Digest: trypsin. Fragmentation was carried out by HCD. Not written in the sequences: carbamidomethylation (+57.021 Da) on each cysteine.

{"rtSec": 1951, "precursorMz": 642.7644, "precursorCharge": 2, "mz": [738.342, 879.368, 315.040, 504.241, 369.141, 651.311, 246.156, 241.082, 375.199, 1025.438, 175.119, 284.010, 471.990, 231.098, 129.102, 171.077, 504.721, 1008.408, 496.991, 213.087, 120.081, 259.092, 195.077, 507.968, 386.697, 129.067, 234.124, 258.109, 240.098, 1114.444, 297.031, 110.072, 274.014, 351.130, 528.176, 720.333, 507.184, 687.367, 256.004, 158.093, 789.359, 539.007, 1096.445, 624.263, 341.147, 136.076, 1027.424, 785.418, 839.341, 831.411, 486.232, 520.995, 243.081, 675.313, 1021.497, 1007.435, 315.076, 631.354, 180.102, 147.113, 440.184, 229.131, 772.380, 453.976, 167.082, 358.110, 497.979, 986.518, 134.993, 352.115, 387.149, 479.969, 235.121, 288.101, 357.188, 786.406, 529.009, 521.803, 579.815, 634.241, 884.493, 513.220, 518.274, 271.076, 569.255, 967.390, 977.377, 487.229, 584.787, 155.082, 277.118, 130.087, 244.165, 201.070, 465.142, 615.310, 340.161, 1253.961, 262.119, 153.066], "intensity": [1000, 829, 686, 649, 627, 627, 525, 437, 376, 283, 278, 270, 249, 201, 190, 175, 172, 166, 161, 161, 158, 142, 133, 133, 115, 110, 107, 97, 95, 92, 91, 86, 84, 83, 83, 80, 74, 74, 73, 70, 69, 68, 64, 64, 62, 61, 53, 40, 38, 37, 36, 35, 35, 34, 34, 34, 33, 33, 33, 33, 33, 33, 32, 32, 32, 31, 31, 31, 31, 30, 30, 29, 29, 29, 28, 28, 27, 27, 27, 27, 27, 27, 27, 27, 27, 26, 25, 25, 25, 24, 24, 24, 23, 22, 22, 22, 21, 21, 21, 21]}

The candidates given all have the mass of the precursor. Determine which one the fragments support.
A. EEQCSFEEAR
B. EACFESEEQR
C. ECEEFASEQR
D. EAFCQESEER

The peptide is EEQCSFEEAR (A). Tally of matched b and y ions: 8 for A, 1 for B, 1 for C and 1 for D.

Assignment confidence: firm, 99%
Fragment assignments:
175.119: y1
246.156: y2
375.199: y3
504.241: y4
651.311: y5
738.342: y6
259.092: b2
387.149: b3
158.093: y1-NH3
229.131: y2-NH3
357.188: y3-H2O
486.232: y4-H2O
720.333: y6-H2O
241.082: b2-H2O
369.141: b3-H2O
231.098: a2
240.098: int EQ-H2O
258.109: int EQ
277.118: int FE
120.081: imm. F